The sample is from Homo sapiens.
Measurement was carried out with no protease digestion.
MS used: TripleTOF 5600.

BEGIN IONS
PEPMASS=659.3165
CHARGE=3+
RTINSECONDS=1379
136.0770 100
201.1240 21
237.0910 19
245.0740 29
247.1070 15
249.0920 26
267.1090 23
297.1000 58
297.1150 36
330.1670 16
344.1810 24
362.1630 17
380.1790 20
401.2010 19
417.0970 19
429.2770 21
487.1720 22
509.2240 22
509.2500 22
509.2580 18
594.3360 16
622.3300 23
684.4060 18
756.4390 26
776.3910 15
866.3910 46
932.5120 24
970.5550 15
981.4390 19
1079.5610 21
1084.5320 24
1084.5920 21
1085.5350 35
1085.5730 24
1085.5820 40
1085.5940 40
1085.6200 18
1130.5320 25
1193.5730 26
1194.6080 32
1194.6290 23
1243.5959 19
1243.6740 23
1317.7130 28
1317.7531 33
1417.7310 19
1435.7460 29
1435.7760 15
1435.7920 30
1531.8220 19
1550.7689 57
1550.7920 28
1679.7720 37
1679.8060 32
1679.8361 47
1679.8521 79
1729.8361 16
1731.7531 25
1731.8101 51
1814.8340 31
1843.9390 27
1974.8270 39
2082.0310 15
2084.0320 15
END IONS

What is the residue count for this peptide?
16 residues long.

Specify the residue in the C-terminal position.
Aspartate [D].

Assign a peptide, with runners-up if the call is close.
IEHEIKSLEDLQDEYD, 99%

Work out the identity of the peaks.
mz,ion
136.0770,immonium Y
1550.7689,b(13)
297.1150,y(2)
1194.6080,b(10)
1679.8060,b(14)
1435.7460,b(12)
932.5120,b(8)-H2O
622.3300,b(5)
509.2240,b(4)
1079.5610,b(9)
380.1790,b(3)
1417.7310,b(12)-H2O
330.1670,SLE internal

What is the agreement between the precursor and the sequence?
The mass error is +11.0 ppm, as the calculated m/z is 659.3092.